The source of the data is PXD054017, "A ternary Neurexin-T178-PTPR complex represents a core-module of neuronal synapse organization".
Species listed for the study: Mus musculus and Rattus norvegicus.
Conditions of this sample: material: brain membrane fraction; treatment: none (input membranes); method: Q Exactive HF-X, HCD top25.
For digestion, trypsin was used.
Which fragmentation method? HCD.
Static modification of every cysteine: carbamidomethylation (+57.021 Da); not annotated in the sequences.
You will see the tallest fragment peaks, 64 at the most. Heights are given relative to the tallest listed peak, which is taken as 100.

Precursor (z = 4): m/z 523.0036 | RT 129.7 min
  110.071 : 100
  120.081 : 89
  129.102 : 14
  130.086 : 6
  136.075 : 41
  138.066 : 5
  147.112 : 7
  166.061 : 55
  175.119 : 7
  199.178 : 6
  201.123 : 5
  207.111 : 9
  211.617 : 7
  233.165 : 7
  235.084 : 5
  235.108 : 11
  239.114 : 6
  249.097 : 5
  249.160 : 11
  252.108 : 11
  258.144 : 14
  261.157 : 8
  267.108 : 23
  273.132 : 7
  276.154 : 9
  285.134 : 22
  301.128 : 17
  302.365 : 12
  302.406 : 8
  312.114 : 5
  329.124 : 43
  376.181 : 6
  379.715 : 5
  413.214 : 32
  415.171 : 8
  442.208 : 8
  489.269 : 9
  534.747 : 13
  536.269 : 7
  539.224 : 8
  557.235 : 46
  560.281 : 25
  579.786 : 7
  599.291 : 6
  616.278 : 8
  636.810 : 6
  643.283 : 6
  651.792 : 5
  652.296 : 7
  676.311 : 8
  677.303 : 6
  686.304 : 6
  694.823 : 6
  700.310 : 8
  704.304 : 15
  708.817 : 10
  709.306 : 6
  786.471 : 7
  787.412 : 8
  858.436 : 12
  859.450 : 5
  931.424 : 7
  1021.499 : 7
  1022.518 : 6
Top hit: [Formyl]-HYLDFINHYANLFHEK
Confidence: 0.80
Close rivals: other [0.20]
Ions assigned:
147.11 y1
276.15 y2
413.21 y3
207.11 y3^2+
560.28 y4
787.41 y6
858.44 y7
1021.50 y8
579.79 y9^2+
636.81 y10^2+
166.06 b1
329.12 b2
442.21 b3
557.24 b4
704.30 b5
931.42 b7
534.75 b8^2+
616.28 b9^2+
651.79 b10^2+
708.82 b11^2+
129.10 y1-H2O
130.09 y1-NH3
258.14 y2-H2O
539.22 b4-H2O
643.28 b10-NH3^2+
700.31 b11-NH3^2+
138.07 a1
301.13 a2
676.31 a5
233.17 int(FI-CO)
235.11 int(YA)
239.11 int(HE-CO)
249.10 int(HE-H2O)
252.11 int(NH)
261.16 int(FI)
267.11 int(HE)
285.13 int(FH)
376.18 int(LDF)
415.17 int(NHY)
489.27 int(LDFI)
110.07 imm H
120.08 imm F
136.08 imm Y
652.30 b10^2+ isotope
677.30 a5 isotope
859.45 y7 isotope
1022.52 y8 isotope